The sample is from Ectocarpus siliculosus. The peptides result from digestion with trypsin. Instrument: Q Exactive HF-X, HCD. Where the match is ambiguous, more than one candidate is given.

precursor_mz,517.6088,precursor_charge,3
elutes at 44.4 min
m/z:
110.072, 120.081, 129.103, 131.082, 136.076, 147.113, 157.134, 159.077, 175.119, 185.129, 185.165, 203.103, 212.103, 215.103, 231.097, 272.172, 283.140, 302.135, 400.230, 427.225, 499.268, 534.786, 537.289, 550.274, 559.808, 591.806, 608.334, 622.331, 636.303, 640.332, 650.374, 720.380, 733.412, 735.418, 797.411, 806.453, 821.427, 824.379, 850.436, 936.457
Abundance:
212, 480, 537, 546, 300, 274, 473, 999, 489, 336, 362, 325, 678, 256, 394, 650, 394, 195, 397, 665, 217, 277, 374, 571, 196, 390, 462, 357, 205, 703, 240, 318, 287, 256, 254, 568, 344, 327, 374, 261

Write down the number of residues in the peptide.
It contains 14 residues.

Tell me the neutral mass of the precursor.
Taking the proton mass 1.00728 off the m/z and then multiplying by 3 gives 1549.805 Da.

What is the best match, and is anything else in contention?
1. SALPNASIM(ox)LHQPR: 99%

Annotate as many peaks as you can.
[(110.072, "H immonium"), (131.082, "a2"), (159.077, "b2"), (175.119, "y1"), (272.172, "y2"), (283.140, "int. PNA"), (400.230, "y3"), (427.225, "y11+++"), (499.268, "y8++"), (534.786, "y9++"), (537.289, "y4"), (559.808, "y10-CH4SO++"), (591.806, "y10++"), (640.332, "b12++"), (650.374, "y5"), (733.412, "y6-CH4SO"), (797.411, "y6")]